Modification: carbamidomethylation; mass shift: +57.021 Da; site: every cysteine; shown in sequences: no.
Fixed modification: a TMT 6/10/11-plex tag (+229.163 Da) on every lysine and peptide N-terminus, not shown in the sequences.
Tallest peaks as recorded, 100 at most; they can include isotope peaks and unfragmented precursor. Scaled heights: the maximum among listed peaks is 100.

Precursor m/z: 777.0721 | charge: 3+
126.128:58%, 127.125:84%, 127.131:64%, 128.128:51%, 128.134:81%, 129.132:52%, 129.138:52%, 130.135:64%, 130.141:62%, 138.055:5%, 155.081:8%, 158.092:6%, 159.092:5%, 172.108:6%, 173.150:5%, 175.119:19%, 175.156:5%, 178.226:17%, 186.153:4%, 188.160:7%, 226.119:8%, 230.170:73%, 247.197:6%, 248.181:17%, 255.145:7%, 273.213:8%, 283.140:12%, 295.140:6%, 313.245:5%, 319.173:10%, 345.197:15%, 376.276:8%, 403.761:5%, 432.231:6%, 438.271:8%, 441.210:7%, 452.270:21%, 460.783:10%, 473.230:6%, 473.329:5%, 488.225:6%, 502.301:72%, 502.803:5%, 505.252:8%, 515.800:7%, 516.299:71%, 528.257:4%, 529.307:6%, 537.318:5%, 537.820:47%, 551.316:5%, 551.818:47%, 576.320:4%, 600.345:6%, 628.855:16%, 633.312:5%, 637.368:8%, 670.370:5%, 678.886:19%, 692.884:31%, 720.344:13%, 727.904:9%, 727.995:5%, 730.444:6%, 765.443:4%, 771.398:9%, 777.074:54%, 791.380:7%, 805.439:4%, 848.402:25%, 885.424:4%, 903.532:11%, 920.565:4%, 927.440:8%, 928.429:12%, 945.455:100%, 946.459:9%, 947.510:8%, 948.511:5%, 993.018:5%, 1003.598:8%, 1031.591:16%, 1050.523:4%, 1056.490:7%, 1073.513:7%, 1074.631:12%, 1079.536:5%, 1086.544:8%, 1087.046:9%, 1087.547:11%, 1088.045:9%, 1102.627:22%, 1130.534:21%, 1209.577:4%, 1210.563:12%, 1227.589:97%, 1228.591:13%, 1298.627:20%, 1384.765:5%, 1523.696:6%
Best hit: DSKNQAPGQPGASQWGSR
Confidence: 0.99
Runners-up: n/a
Formula: C93[13C]8H159N29[15N]2O32
Calculated mass: 2328.1977 Da
Precursor mass error: -1.4 ppm
Backbone bonds with an ion: 15 of 17
Source protein: DAZ-associated protein 1 (Dazap1, Q9JII5)
Residues: 192-209
Species: Mus musculus
Observed mass: 2328.194 Da
Peak labels: 126.128 (reporter); 127.125 (reporter); 127.131 (reporter); 128.128 (reporter); 128.134 (reporter); 129.132 (reporter); 129.138 (reporter); 130.135 (reporter); 130.141 (reporter); 155.081 (int. PG); 158.092 (y1-NH3); 159.092 (imm W); 175.119 (y1); 226.119 (int. QP); 230.170 (cleaved tag); 283.140 (int. PGQ); 319.173 (y3); 345.197 (b1); 432.231 (b2); 441.210 (int. PGASQ); 452.270 (b4 2+); 473.230 (y9 2+); 488.225 (y4-NH3); 505.252 (y4); 516.299 (b5 2+); 528.257 (y10-H2O 2+); 551.818 (b6 2+); 600.345 (b7 2+); 628.855 (b8 2+); 633.312 (y5); 692.884 (b9 2+); 720.344 (y6); 771.398 (p-NH3 3+); 777.074 (p 3+); 791.380 (y7); 805.439 (b12 2+); 848.402 (y8); 903.532 (b4); 927.440 (y9-H2O); 928.429 (y9-NH3); 945.455 (y9); 946.459 (y9 iso1); 993.018 (y17 2+); 1003.598 (a5); 1031.591 (b5); 1056.490 (y10-NH3); 1073.513 (y10); 1074.631 (a6); 1102.627 (b6); 1130.534 (y11); 1209.577 (y12-H2O); 1210.563 (y12-NH3); 1227.589 (y12); 1228.591 (y12 iso1); 1298.627 (y13); 1384.765 (b9); 1523.696 (y15-NH3)

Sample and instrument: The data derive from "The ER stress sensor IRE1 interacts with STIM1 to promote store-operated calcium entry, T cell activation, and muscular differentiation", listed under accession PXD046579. Taxonomy: Mus musculus. Lysis, trypsin digestion, TMT labelling, pooling, Fe-NTA phosphopeptide enrichment; nanoLC C18 180 min gradient on Orbitrap Fusion Lumos, DDA with HCD MS2 in Orbitrap. The protease here was trypsin. Run on Orbitrap Fusion Lumos, fragmented with HCD.